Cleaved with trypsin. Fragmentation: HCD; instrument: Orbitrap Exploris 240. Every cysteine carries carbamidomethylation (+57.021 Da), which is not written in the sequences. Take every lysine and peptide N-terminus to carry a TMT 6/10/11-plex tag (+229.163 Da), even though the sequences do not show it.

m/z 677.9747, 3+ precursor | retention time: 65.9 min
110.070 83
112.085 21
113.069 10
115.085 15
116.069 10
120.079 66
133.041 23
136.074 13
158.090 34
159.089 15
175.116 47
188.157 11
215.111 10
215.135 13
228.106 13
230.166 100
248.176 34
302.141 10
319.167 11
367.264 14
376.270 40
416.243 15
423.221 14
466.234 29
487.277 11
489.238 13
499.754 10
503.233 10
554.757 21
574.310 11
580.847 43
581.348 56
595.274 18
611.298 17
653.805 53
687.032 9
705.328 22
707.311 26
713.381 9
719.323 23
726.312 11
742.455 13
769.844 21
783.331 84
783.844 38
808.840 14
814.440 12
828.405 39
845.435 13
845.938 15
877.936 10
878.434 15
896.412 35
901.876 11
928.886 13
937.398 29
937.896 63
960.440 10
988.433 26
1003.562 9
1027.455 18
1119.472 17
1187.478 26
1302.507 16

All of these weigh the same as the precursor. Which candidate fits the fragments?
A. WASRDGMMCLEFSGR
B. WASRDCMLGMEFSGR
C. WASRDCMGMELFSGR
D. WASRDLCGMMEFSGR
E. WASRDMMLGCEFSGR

(B)
The b and y ions that match come to 13 for A, 19 for B, 14 for C, 15 for D and 13 for E.

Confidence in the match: 0.99
Assignments: {"y1": 175.12, "y3": 319.17, "y4": 466.23, "y5": 595.27, "y6": 726.31, "y7": 783.33, "y8": 896.41, "y9": 1027.46, "y10": 1187.48, "y11": 1302.51, "y14++": 808.84, "b1": 416.24, "b2": 487.28, "b3": 574.31, "b5": 845.44, "b5++": 423.22, "b6++": 503.23, "b9++": 653.81, "b10++": 719.32, "b11++": 783.84, "y1-NH3": 158.09, "y2-NH3": 215.11, "y3-NH3": 302.14, "b4-NH3": 713.38, "b5-NH3": 828.41, "b6-NH3": 988.43, "b7-NH3": 1119.47, "imm. R-NH3": 112.09, "imm. F": 120.08, "imm. C(cam)": 133.04, "imm. W": 159.09, "intact tag": 230.17}